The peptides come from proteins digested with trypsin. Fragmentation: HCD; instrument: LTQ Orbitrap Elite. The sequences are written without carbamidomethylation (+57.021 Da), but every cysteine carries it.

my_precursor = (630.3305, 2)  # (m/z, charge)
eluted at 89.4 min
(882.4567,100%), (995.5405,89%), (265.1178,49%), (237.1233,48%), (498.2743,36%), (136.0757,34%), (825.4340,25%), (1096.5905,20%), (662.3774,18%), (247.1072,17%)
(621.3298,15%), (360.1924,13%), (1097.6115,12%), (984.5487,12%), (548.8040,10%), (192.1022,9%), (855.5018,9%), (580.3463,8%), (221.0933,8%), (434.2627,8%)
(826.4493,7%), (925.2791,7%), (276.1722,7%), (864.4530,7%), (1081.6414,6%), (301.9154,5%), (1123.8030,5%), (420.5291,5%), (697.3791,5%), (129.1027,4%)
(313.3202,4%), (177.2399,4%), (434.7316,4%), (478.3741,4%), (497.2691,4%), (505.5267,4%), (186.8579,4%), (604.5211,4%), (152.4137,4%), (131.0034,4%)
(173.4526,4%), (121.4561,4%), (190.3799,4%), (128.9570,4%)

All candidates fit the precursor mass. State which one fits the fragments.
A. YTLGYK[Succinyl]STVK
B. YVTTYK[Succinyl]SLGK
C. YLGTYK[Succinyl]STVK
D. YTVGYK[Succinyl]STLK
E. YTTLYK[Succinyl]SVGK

Candidate A, YTLGYK[Succinyl]STVK.

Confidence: 95%
Peak identities: 882.4567 (y7), 995.5405 (y8), 265.1178 (b2), 237.1233 (a2), 498.2743 (y8^2+), 136.0757 (Imm-Y), 825.4340 (y6), 1096.5905 (y9), 662.3774 (y5), 247.1072 (b2-H2O), 621.3298 (precursor-H2O^2+), 360.1924 (b3-H2O), 548.8040 (y9^2+), 221.0933 (int(GY)), 434.2627 (y4), 864.4530 (y7-H2O), 129.1027 (y1-H2O)